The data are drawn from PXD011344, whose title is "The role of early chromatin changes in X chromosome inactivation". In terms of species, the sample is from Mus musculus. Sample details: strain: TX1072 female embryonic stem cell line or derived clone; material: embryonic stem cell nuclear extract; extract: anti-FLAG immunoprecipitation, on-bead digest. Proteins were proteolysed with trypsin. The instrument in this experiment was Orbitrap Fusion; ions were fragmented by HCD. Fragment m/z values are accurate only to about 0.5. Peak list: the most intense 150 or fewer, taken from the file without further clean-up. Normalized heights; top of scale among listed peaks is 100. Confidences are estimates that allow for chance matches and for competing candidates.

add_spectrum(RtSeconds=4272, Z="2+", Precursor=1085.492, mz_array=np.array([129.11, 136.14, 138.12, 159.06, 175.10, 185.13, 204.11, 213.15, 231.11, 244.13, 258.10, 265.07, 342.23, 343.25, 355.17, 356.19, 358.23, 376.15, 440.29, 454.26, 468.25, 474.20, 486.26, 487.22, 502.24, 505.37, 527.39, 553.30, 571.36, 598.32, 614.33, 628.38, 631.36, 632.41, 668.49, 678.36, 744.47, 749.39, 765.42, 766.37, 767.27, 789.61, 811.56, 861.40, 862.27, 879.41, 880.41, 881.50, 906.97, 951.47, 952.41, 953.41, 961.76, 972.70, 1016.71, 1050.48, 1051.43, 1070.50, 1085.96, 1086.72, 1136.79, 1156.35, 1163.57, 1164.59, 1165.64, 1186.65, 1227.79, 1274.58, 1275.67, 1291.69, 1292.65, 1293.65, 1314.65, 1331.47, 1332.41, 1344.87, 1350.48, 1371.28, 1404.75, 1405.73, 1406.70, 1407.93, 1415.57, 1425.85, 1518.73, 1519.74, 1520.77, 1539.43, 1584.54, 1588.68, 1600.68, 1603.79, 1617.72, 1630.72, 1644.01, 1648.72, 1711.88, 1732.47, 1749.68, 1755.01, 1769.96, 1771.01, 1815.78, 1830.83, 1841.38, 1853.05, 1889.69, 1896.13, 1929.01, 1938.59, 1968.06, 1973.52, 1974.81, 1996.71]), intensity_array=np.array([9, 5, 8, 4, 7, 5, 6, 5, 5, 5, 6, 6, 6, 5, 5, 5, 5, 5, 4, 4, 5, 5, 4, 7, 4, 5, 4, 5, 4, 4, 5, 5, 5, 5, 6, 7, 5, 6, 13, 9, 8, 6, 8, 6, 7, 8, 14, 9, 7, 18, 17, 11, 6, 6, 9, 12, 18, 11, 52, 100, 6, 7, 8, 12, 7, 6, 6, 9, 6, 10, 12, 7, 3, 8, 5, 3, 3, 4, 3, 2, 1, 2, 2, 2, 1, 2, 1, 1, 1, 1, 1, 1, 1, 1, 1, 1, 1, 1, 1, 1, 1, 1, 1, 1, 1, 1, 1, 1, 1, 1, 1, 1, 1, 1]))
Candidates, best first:
1) EYTEENIQLVADGCCNLQK (98%)
Calculated monoisotopic mass: 2168.9718 Da | Bond coverage: 9 of 18 | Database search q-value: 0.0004 | Protein's organism: Mus musculus | Measured neutral mass: 2168.969 Da
Interpreted peaks: [(129.11, "y1-H2O"), (136.14, "imm. Y"), (265.07, "a2"), (376.15, "b3-H2O"), (502.24, "y4"), (505.37, "b4-H2O"), (749.39, "b6-NH3"), (765.42, "y7"), (861.40, "b7-H2O"), (879.41, "b7"), (880.41, "y8"), (881.50, "y8 isotope"), (951.47, "y9"), (1050.48, "y10"), (1163.57, "y11"), (1291.69, "y12"), (1404.75, "y13"), (1405.73, "b12"), (1406.70, "b12 isotope"), (1518.73, "y14"), (1630.72, "y15-NH3")]